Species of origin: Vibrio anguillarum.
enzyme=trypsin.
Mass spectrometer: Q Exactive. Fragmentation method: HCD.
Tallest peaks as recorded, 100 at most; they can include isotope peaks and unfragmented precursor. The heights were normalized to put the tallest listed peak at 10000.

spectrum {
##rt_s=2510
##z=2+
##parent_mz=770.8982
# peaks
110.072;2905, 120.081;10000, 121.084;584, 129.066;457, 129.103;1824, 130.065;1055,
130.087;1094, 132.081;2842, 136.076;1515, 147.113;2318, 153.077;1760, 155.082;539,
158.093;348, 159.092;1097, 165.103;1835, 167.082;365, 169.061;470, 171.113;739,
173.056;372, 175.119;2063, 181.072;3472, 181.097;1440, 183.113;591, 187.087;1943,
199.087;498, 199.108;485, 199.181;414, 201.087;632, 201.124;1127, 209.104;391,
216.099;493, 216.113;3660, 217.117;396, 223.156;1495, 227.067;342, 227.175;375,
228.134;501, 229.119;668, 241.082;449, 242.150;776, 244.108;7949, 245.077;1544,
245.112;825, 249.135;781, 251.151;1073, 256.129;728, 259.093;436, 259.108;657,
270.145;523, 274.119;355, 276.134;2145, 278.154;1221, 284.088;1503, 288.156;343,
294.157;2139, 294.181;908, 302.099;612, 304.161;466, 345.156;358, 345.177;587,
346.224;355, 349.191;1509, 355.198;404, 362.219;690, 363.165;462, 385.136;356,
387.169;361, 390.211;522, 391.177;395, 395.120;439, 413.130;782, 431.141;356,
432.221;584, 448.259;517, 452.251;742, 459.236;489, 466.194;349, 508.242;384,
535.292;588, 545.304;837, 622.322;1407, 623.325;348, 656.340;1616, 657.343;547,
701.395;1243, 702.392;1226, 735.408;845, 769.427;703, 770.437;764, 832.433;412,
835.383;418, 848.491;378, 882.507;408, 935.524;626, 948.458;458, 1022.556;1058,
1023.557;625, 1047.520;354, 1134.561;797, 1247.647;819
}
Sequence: GWFQSSLISSVAMK (very high, 99%)
Modified residues: none | Chemical formula: C70H109N17O20S | Theoretical neutral mass: 1539.7755 Da | Error: +4.1 ppm | Cleavages seen: 12 of 13 | Protein: Isoleucine--tRNA ligase (ileS, A0AAW4AUH7) | Protein's organism: Vibrio anguillarum | Order taken from the database: G1-W2
Fragment ions: {"147.113": "y1", "278.154": "y2", "349.191": "y3", "448.259": "y4", "535.292": "y5", "622.322": "y6", "735.408": "y7", "848.491": "y8", "935.524": "y9", "1022.556": "y10", "244.108": "b2", "391.177": "b3", "129.103": "y1-H2O", "130.087": "y1-NH3", "216.113": "a2", "270.145": "int(SSL-H2O)", "288.156": "int(SSL)", "345.156": "int(FQS-H2O)", "345.177": "int(SSVA)", "363.165": "int(FQS)", "120.081": "imm. F", "159.092": "imm. W", "121.084": "imm. F iso1", "217.117": "a2 iso1", "245.112": "b2 iso1", "623.325": "y6 iso1", "1023.557": "y10 iso1"}
Likely also present: MPSAVGYQPTLAEEMGVLQER/3 at m/z 769.38, with y1 175.119, y2 304.161, b4 387.169, y3 432.221, y4 545.304, y6 701.395, y7 832.433